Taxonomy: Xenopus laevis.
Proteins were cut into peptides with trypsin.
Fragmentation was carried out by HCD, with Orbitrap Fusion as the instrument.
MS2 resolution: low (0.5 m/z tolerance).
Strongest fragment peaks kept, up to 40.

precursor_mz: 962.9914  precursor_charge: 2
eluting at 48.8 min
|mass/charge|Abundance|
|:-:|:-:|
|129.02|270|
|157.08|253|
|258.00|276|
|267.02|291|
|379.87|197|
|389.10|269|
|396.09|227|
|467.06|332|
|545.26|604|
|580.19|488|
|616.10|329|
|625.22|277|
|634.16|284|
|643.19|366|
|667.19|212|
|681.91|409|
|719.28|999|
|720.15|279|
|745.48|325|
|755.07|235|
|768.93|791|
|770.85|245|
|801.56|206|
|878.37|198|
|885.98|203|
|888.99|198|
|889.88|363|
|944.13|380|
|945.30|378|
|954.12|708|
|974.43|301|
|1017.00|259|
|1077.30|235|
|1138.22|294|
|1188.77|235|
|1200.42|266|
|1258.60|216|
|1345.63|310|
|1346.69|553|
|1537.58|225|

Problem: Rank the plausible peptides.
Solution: HEEAISHFTQSIGVIEK
Confidence: almost certain, 99%

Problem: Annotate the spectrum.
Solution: y3+ +IEK 389.10 | y5+ +GV 545.26 | y7+ +SI 745.48 | y9+ +TQ 974.43 | y11+ +HF 1258.60 | y12+ +S 1345.63 | b2+ +HE 267.02 | b3+ +E 396.09 | b4+ +A 467.06 | b5+ +I 580.19 | b6+ +S 667.19 | b11++ 634.16 | b13++ +IG 719.28 | b14++ +V 768.93 | b16++ +IE 889.88 | y1-H2O+ 129.02 | y2-H2O+ 258.00 | b11-H2O++ 625.22 | parent-H2O++ 954.12

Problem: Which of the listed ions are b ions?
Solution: b2, b3, b4, b5, b6, b11, b13, b14 and b16.